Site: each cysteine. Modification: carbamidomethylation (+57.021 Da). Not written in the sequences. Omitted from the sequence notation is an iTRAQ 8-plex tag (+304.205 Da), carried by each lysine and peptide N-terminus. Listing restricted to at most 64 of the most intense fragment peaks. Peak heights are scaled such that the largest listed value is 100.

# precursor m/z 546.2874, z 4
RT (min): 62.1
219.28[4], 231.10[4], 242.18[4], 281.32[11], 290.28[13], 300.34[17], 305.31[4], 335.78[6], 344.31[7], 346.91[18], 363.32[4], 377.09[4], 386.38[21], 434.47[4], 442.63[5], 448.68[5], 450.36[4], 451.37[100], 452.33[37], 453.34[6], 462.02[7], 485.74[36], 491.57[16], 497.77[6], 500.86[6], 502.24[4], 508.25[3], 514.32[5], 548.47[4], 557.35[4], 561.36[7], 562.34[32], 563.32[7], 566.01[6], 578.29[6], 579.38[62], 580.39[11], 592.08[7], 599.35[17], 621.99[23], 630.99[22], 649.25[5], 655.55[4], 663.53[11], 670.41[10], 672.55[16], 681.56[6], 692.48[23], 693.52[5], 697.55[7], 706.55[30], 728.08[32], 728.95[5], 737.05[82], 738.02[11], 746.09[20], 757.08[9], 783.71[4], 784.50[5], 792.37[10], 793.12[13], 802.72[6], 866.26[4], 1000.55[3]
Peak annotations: y1 451.37 | y2 579.38 | y2 2+ 290.28 | y3 692.48 | y3 2+ 346.91 | y7 2+ 592.08 | y9 2+ 706.55 | y10 2+ 757.08 | y11 2+ 792.37 | b2 599.35 | b2 2+ 300.34 | b3 670.41 | b4 2+ 386.38 | b6 1000.55 | b6 2+ 500.86 | b7 2+ 557.35 | b8 2+ 630.99 | b9 2+ 681.56 | b10 2+ 746.09 | y2-H2O 561.36 | y2-NH3 562.34 | b8-H2O 2+ 621.99 | b9-H2O 2+ 672.55 | b10-H2O 2+ 737.05 | y2-NH3 isotope 563.32 | y2 isotope 580.39 | y3 isotope 693.52
Proposed sequence: FM[+15.9949]ATNDLM[+15.9949]TELQK
Assignment confidence: very strong
Not ruled out: -
Elemental formula: C80[13C]14H156N22[15N]2O30S2 | Precursor error: -3.0 ppm | Matched intensity: 65% | Bonds covered: 10 of 12 | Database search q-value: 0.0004 | From protein: Cullin-associated NEDD8-dissociated protein 1 (Cand1, P97536) | Protein positions: 24-36 | Neutral mass: 2181.120 Da

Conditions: Organism: Rattus rattus. Sample conditions: material: INS-1E insulinoma cells; strain: INS-1E. Digestion: trypsin. MS instrument: LTQ Orbitrap Velos | fragmentation: CID. Fragment masses are of low resolution, good to about 0.5 m/z.